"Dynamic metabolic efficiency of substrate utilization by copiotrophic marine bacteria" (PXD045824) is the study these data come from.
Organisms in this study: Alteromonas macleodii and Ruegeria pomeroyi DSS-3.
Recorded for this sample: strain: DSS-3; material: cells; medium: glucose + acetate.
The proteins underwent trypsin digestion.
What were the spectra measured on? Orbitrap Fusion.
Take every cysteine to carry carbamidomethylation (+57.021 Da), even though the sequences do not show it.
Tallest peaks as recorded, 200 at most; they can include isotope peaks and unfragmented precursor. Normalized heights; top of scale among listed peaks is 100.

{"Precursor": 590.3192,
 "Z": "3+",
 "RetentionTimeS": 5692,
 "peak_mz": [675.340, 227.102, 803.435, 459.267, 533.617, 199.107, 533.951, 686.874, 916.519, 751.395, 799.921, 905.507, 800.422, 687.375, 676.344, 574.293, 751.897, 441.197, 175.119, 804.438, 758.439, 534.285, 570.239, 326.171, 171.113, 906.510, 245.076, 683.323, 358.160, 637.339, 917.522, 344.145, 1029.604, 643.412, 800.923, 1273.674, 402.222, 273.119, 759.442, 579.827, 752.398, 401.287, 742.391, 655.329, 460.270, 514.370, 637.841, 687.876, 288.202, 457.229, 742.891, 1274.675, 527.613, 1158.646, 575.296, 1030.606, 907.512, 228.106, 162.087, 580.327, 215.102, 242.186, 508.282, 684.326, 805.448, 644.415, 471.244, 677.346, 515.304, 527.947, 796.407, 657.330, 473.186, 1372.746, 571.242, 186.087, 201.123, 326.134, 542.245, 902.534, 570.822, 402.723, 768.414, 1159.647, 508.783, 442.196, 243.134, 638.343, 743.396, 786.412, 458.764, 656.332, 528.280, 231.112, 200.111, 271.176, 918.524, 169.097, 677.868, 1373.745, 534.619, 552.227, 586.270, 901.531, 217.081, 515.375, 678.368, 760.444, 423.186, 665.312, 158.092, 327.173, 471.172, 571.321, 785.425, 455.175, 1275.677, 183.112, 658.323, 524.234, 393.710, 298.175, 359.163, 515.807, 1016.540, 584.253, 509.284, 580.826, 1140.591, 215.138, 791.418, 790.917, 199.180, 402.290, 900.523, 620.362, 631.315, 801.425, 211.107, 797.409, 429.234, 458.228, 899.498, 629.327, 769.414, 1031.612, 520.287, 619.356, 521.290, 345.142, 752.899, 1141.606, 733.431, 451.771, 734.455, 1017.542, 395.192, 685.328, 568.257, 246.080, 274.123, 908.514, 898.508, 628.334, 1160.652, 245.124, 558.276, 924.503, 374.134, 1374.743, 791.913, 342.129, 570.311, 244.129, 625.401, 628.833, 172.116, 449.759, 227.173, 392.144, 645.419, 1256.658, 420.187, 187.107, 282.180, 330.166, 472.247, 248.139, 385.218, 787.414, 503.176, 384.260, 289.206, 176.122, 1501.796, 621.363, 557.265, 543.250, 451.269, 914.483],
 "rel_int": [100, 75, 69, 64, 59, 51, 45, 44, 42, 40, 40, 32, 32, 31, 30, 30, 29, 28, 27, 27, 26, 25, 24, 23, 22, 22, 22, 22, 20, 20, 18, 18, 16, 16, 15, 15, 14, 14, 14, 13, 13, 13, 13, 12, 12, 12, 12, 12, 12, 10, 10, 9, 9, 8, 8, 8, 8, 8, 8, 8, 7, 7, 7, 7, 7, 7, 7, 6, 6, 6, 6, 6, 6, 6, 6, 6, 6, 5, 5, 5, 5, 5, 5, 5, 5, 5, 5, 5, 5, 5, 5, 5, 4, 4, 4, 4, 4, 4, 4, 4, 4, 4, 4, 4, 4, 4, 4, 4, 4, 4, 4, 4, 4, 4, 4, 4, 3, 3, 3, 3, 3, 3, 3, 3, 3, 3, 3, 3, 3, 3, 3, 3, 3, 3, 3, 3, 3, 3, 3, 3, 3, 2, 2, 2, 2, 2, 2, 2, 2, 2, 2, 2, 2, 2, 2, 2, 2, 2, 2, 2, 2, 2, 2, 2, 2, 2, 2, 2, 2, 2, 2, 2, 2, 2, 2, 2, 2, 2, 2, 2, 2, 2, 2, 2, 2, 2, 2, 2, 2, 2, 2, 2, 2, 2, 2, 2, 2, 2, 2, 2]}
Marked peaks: y1 175.12, y2 288.20, y4 459.27, y5 574.29, y6 675.34, y7 803.44, y7++ 402.22, y8 916.52, y8++ 458.76, y9 1029.60, y9++ 515.30, y10 1158.65, y10++ 579.83, y11 1273.67, y11++ 637.34, y12 1372.75, y12++ 686.87, y13 1501.80, y13++ 751.40, y14++ 799.92, y14+++ 533.62, b2 171.11, y1-NH3 158.09, y2-NH3 271.18, y3-NH3 385.22, y5-NH3 557.27, y6-H2O 657.33, y7-H2O 785.43, y7-NH3 786.41, y7-NH3++ 393.71, y8-H2O 898.51, y8-NH3 899.50, y8-H2O++ 449.76, y10-H2O++ 570.82, y11-H2O++ 628.33, y12-H2O++ 677.87, y13-H2O++ 742.39, y14-H2O++ 790.92, internal VD-CO 187.11, internal PE-CO 199.11, internal LL-CO 199.18, internal VD 215.10, internal EL-CO 215.14, internal TD 217.08, internal PE 227.10, internal LL 227.17, internal LK 242.19, internal EL 243.13, internal DE 245.08, internal EVD-H2O 326.13, internal VPE 326.17, internal EVD 344.15, internal DEL 358.16, internal PEVD 441.20, internal VDEL 457.23, internal DELL 471.24, internal EVDE 473.19, internal PEVDE 570.24, internal PEVDEL 683.32, b2 iso1 172.12, y1 iso1 176.12, internal PE-CO iso1 200.11, internal PE iso1 228.11, internal DE iso1 246.08, y2 iso1 289.21, internal VPE iso1 327.17, internal DEL iso1 359.16, y7++ iso1 402.72, internal PEVD iso1 442.20, internal VDEL iso1 458.23, y4 iso1 460.27, internal DELL iso1 472.25, y9++ iso1 515.81, y14+++ iso1 533.95, y14+++ iso2 534.29, y14+++ iso3 534.62, internal PEVDE iso1 571.24, y10-H2O++ iso1 571.32, y5 iso1 575.30, y10++ iso1 580.33, y10++ iso2 580.83, y11-H2O++ iso1 628.83, y11++ iso1 637.84, y11++ iso2 638.34, y6 iso1 676.34, y6 iso2 677.35, y12-H2O++ iso1 678.37, internal PEVDEL iso1 684.33, internal PEVDEL iso2 685.33, y12++ iso1 687.38, y12++ iso2 687.88, y13-H2O++ iso1 742.89, y13-H2O++ iso2 743.40, y13++ iso1 751.90, y13++ iso2 752.40, y13++ iso3 752.90, y7-NH3 iso1 787.41, y14-H2O++ iso1 791.42, y14-H2O++ iso2 791.91, y14++ iso1 800.42, y14++ iso2 800.92, y14++ iso3 801.43, y7 iso1 804.44, y7 iso2 805.45, y8 iso1 917.52, y8 iso2 918.52, y9 iso1 1030.61, y9 iso2 1031.61, y10 iso1 1159.65, y10 iso2 1160.65, y11 iso1 1274.68, y11 iso2 1275.68, y12 iso1 1373.75, y12 iso2 1374.74
Best hit: AVPEVDELLKTDGNIR (99%)
Modified residues: none
Monoisotopic mass: 1767.9367 Da
Explained intensity: 79%
Bonds covered: 13 of 15
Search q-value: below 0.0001
Protein match: 27 kDa outer membrane protein, putative (SPO2591, Q5LQA2)
Residues: 113-128
Order taken from the database: A1-V2, G13-N14